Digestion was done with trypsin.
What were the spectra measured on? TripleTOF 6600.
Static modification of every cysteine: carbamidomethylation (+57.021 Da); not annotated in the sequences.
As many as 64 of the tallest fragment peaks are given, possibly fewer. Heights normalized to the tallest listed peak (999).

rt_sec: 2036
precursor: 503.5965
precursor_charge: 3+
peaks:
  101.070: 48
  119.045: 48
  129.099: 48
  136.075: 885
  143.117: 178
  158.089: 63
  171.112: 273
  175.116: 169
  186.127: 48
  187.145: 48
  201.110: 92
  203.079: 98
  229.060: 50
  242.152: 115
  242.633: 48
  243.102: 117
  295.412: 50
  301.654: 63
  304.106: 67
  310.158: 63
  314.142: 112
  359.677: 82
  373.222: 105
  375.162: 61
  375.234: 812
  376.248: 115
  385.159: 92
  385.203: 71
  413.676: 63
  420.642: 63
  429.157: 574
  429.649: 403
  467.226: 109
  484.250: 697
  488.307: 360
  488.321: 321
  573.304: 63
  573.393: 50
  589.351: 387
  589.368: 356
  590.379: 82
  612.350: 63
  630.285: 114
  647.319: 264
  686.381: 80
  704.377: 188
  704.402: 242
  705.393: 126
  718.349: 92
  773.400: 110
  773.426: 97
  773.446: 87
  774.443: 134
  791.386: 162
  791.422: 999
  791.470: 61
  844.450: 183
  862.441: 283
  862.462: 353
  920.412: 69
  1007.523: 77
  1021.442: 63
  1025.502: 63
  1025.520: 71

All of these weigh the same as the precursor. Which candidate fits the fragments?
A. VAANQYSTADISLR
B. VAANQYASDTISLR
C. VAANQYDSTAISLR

Option B.

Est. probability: 0.99
Ion assignments: 101.070 is Q immonium | 136.075 is Y immonium | 143.117 is a2 | 158.089 is y1-NH3 | 171.112 is b2 | 175.116 is y1 | 242.152 is b3 | 314.142 is int ANQ | 375.234 is y3 | 467.226 is b5-NH3 | 484.250 is b5 | 488.321 is y4 | 589.368 is y5 | 590.379 is y5 13C | 630.285 is b6-NH3 | 647.319 is b6 | 686.381 is y6-H2O | 704.402 is y6 | 705.393 is y6 13C | 718.349 is b7 | 773.426 is y7-H2O | 791.422 is y7 | 844.450 is y8-H2O | 862.462 is y8 | 920.412 is b9 | 1007.523 is y9-H2O | 1021.442 is b10 | 1025.520 is y9